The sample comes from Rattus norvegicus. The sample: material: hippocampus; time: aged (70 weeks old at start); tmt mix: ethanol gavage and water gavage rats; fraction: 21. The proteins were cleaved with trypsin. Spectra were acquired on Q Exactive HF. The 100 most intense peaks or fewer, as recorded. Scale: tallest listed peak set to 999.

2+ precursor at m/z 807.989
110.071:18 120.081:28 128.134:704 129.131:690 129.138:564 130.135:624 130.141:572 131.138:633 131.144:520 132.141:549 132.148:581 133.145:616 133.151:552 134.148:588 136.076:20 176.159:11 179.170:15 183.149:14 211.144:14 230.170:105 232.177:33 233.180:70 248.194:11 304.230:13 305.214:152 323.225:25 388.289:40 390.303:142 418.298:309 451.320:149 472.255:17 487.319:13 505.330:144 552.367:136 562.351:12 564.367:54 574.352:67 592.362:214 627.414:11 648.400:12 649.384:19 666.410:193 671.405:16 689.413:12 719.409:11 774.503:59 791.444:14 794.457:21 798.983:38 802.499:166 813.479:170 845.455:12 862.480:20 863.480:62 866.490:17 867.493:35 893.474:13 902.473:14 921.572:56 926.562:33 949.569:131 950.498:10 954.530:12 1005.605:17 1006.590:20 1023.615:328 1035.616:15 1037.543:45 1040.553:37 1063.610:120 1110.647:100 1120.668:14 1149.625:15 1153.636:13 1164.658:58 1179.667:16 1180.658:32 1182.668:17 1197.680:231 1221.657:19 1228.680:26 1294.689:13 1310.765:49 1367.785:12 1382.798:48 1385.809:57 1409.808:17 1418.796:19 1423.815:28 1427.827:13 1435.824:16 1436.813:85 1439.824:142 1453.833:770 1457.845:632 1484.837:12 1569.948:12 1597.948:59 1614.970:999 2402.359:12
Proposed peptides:
1. [TMTpro]-ISSPLFNTK[TMTpro] | very high
Calculated mass: 1613.9638 Da | Intensity explained: 80% | Bonds covered: 8 of 8 | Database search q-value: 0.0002 | Source protein: UDP-N-acetylglucosamine--peptide N-acetylglucosaminyltransferase 110 kDa subunit (Ogt, P56558) | Position in protein: 992-1000 | Neutral mass: 1613.963 Da
Interpreted peaks: 1614.970 parent, 128.134 reporter, 129.131 reporter, 131.138 reporter, 130.135 reporter, 133.145 reporter, 134.148 reporter, 132.148 reporter, 130.141 reporter, 129.138 reporter, 133.151 reporter, 132.141 reporter, 131.144 reporter, 1023.615 y6, 418.298 b1, 1197.680 y8, 592.362 b3, 666.410 y3, 813.479 y4, 802.499 b5, 305.214 intact tag, 451.320 y1, 505.330 b2, 390.303 a1, 552.367 y2, 949.569 b6, 1063.610 b7, 1110.647 y7, 574.352 b3-H2O, 774.503 a5, 1164.658 b8, 921.572 a6, 564.367 a3, 798.983 parent-H2O 2+, 926.562 y5, 1180.658 y8-NH3, 120.081 immonium F, 1006.590 y6-NH3, 649.384 y3-NH3, 1005.605 y6-H2O, 472.255 int. PLFN, 671.405 b4-H2O, 1179.667 y8-H2O, 1035.616 a7, 183.149 int. PL-CO, 211.144 int. PL, 487.319 b2-H2O, 648.400 y3-H2O, 689.413 b4